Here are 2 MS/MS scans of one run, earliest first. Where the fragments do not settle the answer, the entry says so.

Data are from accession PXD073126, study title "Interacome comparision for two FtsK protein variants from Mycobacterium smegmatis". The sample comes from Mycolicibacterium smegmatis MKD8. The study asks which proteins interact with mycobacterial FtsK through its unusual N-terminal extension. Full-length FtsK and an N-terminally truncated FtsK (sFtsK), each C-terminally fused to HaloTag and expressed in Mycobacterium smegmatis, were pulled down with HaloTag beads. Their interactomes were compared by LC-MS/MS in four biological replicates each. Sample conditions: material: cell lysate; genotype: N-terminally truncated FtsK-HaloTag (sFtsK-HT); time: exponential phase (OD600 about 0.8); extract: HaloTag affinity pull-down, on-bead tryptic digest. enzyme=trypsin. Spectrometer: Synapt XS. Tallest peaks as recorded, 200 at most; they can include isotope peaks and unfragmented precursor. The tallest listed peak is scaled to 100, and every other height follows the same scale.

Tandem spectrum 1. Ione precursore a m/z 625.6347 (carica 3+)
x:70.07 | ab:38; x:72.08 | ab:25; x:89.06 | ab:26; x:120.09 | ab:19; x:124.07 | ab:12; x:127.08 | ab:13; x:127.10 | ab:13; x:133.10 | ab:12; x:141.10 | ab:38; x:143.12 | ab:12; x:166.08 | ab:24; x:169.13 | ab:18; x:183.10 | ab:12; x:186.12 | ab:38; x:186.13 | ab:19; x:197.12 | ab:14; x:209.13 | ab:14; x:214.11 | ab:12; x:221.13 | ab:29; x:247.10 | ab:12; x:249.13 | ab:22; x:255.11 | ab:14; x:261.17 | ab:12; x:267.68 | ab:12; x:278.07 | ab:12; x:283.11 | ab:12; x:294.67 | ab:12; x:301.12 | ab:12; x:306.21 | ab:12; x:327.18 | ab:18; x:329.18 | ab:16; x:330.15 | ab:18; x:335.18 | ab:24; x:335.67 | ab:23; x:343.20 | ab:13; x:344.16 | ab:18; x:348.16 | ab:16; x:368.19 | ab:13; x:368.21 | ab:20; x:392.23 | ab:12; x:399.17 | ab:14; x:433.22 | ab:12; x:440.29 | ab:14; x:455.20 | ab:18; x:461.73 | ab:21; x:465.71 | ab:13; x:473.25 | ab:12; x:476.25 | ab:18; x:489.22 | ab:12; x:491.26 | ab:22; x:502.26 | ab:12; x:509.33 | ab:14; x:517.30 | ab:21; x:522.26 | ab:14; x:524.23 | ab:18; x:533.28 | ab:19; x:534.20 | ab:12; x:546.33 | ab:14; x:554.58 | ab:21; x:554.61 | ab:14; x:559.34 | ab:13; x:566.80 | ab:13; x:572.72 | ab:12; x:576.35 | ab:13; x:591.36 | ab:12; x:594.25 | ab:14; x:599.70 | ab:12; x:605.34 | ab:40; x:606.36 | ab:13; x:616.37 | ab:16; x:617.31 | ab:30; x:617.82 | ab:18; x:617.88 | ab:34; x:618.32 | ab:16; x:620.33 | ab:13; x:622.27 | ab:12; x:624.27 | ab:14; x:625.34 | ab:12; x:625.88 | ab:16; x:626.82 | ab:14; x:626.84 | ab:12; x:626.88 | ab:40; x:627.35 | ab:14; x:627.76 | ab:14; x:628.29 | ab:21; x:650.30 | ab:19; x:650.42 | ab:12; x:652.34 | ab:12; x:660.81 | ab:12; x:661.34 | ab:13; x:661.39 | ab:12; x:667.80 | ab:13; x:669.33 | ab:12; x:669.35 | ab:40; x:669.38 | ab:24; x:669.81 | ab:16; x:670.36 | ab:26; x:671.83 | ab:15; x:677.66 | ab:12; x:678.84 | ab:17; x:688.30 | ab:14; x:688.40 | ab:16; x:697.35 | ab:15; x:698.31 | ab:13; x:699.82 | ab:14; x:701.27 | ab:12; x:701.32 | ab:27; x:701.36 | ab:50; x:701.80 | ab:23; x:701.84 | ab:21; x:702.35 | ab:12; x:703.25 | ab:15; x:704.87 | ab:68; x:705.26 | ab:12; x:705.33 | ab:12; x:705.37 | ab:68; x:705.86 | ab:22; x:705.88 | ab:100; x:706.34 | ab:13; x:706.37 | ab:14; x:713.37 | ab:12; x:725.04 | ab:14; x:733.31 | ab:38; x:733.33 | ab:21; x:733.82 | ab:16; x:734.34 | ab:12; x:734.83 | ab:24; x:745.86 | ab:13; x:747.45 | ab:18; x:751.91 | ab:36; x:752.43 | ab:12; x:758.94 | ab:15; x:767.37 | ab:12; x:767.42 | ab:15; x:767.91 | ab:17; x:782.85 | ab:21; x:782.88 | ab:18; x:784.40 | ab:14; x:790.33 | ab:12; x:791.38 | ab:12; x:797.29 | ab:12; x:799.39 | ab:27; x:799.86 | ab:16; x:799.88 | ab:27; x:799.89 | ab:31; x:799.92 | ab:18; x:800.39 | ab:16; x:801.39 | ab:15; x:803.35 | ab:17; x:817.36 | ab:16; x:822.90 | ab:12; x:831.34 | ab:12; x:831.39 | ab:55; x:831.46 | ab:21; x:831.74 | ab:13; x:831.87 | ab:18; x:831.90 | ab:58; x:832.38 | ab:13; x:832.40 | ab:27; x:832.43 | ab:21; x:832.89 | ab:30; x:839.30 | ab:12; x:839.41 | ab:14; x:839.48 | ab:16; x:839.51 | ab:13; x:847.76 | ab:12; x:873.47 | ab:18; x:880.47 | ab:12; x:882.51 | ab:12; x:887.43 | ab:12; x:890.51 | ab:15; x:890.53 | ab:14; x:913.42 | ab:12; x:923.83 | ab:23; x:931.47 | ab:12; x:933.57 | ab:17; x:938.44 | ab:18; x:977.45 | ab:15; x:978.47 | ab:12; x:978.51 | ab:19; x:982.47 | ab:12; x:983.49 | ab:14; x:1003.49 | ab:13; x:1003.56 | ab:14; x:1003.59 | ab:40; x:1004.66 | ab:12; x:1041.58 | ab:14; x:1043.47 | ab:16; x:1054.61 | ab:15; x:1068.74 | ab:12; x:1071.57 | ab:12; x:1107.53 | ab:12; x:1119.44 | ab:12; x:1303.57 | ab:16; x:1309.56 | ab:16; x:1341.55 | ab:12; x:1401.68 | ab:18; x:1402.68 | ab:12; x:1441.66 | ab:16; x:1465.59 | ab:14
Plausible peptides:
1. NVPVM(+15.99)FEGGQMPIHM(+15.99)R (unlikely)
2. NVPVMFEGGQM(+15.99)PIHM(+15.99)R (unlikely)
The site of the modification is ambiguous.
Fragment matches (first sequence):
669.35	y5
335.18	y5++
733.33	y12++
782.85	y13++
831.39	y14++
1303.57	b12
1107.53	y10-CH4SO
392.23	b4-H2O
186.12	a2
70.07	Imm-P
670.36	y5 isotope

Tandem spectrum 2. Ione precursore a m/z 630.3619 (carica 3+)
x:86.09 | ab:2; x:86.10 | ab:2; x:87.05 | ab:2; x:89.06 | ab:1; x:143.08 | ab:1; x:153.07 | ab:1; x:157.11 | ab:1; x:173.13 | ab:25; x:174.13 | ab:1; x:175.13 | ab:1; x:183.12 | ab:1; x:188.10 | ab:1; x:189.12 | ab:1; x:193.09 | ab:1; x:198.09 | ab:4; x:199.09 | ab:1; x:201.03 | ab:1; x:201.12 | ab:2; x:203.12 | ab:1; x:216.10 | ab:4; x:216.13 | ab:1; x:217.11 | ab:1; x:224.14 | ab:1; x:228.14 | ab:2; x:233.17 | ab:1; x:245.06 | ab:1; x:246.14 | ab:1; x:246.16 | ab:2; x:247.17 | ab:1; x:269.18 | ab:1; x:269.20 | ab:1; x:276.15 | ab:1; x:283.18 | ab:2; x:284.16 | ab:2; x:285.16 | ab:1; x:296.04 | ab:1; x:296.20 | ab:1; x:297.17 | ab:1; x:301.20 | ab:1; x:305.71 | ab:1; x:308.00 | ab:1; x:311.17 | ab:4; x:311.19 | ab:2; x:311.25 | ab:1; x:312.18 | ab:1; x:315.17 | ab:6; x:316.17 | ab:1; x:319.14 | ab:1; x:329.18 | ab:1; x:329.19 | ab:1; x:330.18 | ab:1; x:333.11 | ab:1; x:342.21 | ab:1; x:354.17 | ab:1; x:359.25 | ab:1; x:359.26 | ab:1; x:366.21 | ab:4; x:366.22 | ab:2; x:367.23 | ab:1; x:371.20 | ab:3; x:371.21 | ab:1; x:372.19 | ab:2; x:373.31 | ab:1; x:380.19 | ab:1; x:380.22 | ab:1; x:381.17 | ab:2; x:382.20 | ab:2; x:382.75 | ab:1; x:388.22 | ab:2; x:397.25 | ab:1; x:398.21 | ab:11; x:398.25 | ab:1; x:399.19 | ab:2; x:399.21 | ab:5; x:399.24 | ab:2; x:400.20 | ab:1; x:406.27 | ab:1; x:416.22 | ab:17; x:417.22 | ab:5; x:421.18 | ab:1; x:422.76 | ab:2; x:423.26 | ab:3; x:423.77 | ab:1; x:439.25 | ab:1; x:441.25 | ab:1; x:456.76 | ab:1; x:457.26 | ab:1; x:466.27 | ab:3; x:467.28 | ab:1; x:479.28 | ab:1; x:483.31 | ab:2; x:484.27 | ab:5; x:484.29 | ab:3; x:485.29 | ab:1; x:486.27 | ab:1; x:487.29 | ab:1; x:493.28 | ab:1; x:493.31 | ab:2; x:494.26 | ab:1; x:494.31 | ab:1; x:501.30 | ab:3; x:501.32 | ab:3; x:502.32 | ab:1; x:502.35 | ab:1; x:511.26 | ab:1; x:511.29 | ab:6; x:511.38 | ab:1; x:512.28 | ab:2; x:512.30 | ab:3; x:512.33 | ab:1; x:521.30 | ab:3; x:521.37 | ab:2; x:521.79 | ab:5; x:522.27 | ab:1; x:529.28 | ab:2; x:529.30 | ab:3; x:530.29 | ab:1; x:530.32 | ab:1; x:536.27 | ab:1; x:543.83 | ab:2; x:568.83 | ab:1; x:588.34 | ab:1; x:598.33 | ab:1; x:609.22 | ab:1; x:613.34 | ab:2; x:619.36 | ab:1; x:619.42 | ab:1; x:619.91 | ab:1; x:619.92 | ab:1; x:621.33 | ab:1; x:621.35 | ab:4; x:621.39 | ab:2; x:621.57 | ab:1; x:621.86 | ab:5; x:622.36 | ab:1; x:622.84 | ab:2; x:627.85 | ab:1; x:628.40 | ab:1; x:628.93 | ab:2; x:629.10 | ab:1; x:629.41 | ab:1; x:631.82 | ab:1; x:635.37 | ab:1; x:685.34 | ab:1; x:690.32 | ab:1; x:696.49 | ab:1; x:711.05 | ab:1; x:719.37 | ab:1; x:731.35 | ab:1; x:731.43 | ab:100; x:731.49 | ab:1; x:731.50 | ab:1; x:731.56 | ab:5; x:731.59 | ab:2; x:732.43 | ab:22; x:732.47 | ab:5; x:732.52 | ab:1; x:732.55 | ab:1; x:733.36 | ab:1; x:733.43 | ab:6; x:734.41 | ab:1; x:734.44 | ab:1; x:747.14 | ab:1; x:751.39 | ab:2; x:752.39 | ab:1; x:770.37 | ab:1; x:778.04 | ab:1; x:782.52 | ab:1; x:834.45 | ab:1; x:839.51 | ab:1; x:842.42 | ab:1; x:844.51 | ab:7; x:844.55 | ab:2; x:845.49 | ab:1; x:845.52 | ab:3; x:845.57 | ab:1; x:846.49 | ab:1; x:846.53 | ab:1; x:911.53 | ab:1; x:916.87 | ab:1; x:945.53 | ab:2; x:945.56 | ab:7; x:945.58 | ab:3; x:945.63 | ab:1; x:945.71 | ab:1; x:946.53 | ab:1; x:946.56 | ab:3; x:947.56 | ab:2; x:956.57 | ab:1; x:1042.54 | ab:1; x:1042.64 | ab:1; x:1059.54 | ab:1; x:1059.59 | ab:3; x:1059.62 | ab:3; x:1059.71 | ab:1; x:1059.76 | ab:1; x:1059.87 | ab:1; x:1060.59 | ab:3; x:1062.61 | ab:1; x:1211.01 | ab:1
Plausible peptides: none found